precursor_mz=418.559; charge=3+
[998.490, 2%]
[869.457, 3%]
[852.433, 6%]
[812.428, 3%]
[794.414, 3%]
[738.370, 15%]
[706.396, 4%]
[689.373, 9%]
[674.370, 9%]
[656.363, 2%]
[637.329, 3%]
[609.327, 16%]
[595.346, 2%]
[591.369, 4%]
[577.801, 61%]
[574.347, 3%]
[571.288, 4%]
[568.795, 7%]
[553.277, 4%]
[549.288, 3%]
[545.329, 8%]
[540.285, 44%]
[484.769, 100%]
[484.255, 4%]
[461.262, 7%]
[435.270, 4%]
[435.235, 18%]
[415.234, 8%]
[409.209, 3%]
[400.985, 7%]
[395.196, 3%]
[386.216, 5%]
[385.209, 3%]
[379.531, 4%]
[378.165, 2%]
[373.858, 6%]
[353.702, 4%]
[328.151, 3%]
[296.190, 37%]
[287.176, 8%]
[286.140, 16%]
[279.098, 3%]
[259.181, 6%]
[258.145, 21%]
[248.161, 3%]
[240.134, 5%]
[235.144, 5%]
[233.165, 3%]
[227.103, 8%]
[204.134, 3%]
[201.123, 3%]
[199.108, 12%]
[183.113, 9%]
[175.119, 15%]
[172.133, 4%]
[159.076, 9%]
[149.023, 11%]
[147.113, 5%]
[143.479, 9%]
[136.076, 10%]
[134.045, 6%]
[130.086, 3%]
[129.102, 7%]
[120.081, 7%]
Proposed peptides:
* VE[Carbamidomethyl]VYDIFRR | uncertain, 60%
* [Carbamidomethyl]-VEVYDIFRR | outside chance, 10%
The peaks do not settle the modification site.
Neutral mass: 1252.655 Da
Peaks accounted for (best match): 120.081 Imm-F | 136.076 Imm-Y | 175.119 y1 | 258.145 a2 | 279.098 internal YD | 286.140 b2 | 296.190 y4(2+) | 353.702 y5(2+) | 378.165 internal VYD | 385.209 b3 | 435.235 y6(2+) | 461.262 y3-NH3 | 484.769 y7(2+) | 540.285 b8(2+) | 568.795 y8-H2O(2+) | 574.347 y4-NH3 | 577.801 y8(2+) | 591.369 y4 | 689.373 y5-NH3 | 706.396 y5 | 852.433 y6-NH3 | 869.457 y6

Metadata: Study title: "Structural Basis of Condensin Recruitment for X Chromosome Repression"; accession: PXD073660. The biological source of the sample is Caenorhabditis elegans. Sample conditions: treatment: BS3 cross-linking; dose: 0.5 mM BS3; extract: in-gel trypsin digest of cross-linked bands. The protein sample was treated with trypsin for digestion. The mass spectrometer was Orbitrap Ascend.